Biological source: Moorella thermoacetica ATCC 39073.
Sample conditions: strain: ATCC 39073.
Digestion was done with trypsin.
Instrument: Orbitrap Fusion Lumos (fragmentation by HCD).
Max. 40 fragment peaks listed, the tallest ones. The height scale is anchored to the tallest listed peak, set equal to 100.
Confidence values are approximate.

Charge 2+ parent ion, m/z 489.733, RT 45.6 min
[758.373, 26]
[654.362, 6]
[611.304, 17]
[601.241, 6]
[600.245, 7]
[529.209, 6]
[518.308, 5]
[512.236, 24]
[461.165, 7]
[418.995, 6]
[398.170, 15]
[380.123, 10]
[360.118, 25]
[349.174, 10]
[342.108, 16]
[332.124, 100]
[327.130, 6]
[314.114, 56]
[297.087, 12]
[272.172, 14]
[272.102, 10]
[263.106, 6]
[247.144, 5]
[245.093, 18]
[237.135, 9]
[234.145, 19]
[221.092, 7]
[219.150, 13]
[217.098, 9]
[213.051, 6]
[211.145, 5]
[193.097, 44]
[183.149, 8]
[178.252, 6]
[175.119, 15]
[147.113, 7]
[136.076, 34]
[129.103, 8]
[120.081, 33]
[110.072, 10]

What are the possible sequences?
GYFVYDSK (prob. 99%)

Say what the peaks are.
120.081 -> Imm-F | 129.103 -> y1-H2O | 136.076 -> Imm-Y | 147.113 -> y1 | 193.097 -> a2 | 221.092 -> b2 | 234.145 -> y2 | 349.174 -> y3 | 512.236 -> y4 | 611.304 -> y5 | 758.373 -> y6